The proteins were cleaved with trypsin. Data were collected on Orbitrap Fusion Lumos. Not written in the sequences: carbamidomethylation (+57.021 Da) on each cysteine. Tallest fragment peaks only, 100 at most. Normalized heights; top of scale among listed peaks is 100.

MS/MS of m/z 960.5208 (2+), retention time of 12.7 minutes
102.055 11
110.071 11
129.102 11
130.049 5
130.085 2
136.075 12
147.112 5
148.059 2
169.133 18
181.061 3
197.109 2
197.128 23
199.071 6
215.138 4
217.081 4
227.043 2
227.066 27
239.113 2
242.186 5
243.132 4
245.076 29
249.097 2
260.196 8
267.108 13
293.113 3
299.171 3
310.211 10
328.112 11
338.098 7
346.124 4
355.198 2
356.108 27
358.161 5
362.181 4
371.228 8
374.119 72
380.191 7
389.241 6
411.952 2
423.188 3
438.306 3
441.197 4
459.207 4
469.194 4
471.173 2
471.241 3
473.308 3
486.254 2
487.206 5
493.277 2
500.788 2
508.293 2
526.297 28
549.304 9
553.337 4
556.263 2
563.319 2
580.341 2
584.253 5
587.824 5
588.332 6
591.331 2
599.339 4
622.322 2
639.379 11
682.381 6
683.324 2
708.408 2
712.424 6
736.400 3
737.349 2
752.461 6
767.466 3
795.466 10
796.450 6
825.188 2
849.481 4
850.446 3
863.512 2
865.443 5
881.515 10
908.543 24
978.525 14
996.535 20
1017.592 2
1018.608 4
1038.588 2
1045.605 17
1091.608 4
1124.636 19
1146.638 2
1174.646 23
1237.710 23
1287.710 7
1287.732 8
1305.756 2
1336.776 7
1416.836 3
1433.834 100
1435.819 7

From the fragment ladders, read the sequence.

Converting the precursor at m/z 960.5208 (2+) to neutral mass gives 1919.027 Da.

y ions in order from the C-terminus, measured from water plus a proton (19.018):
y1 147.112: +128.094 = K
y2 260.196: +113.084 = L/I
y3 389.241: +129.045 = E
y4 526.297: +137.056 = H
y5 639.379: +113.082 = L/I
y6 752.461: +113.082 = L/I
y7 881.515: +129.054 = E
y8 996.535: +115.020 = D
y9 1124.636: +128.101 = K
y10 1237.710: +113.074 = L/I
y11 1336.776: +99.066 = V
y12 1433.834: +97.058 = P
From the final y ion to the whole peptide (MH+): 486.20 = a stretch of undetermined residues

b series, N-terminal end first, starting from the mass of a proton (1.007):
b2 245.076: +244.069 = a gap that may be D + E, or M(+15.99) + P (this step gives no order)
b3 374.119: +129.043 = E
b4 487.206: +113.087 = L/I
b5 584.253: +97.047 = P
b6 683.324: +99.071 = V

Sequence with mass gaps: [gap 244.069]ELPVLKDELLHELK. L = Leu or Ile.

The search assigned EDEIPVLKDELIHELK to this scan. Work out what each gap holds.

Gap 244.069 -> ED (244.070)
Its calculated mass is 1919.025 Da, and the precursor gives 1919.027.

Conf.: confident, 99%
Ion assignments: 147.112 y1; 260.196 y2; 389.241 y3; 526.297 y4; 639.379 y5; 752.461 y6; 881.515 y7; 996.535 y8; 1124.636 y9; 1237.710 y10; 1336.776 y11; 1433.834 y12; 245.076 b2; 374.119 b3; 487.206 b4; 584.253 b5; 683.324 b6; 129.102 y1-H2O; 130.085 y1-NH3; 242.186 y2-H2O; 371.228 y3-H2O; 508.293 y4-H2O; 978.525 y8-H2O; 708.408 y12-H2O 2+; 227.066 b2-H2O; 356.108 b3-H2O; 469.194 b4-H2O; 102.055 a1; 217.081 a2; 346.124 a3; 459.207 a4; 556.263 a5; 169.133 internal-PV-CO; 197.128 internal-PV; 215.138 internal-EI-CO; 239.113 internal-HE-CO; 243.132 internal-EI; 249.097 internal-HE-H2O; 267.108 internal-HE; 310.211 internal-IPV; 358.161 internal-DEI; 362.181 internal-IHE-H2O; 380.191 internal-IHE; 438.306 internal-PVLK; 471.241 internal-DELI; 486.254 internal-LKDE; 493.277 internal-ELIH; 553.337 internal-PVLKD; 682.381 internal-PVLKDE; 110.071 imm(H)